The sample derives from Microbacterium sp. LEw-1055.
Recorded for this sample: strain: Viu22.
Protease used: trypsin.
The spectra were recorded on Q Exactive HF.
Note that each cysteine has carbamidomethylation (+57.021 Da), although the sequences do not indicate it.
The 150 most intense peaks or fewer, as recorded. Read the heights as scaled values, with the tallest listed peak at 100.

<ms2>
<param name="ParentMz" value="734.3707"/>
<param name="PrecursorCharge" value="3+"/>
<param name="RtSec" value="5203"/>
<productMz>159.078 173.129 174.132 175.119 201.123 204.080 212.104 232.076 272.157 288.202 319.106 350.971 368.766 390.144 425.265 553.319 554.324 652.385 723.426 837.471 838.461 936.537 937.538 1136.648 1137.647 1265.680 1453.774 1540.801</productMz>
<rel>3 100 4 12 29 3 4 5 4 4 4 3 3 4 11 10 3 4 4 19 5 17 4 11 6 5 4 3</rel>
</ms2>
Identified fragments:
175.12 y1 +R
288.20 y2 +L
425.27 y3 +H
553.32 y4 +Q
652.39 y5 +V
723.43 y6 +A
837.47 y7 +N
936.54 y8 +V
1136.65 y10 +SI
1265.68 y11 +E
1453.77 y13 +ST
1540.80 y14 +S
201.12 b2 +TV
272.16 b3 +A
173.13 a2
159.08 int. AS
204.08 int. AC-CO
232.08 int. AC
319.11 int. SAC
390.14 int. ASAC
174.13 a2 isotope
554.32 y4 isotope
937.54 y8 isotope
1137.65 y10 isotope
Plausible peptides:
1. TVASACASSTESIVNAVQHLR | secure
PTMs: only the fixed ones | Theoretical neutral mass: 2200.0906 Da | Explained intensity: 95% | Cleavages seen: 14 of 20 | Precursor neutral mass: 2200.090 Da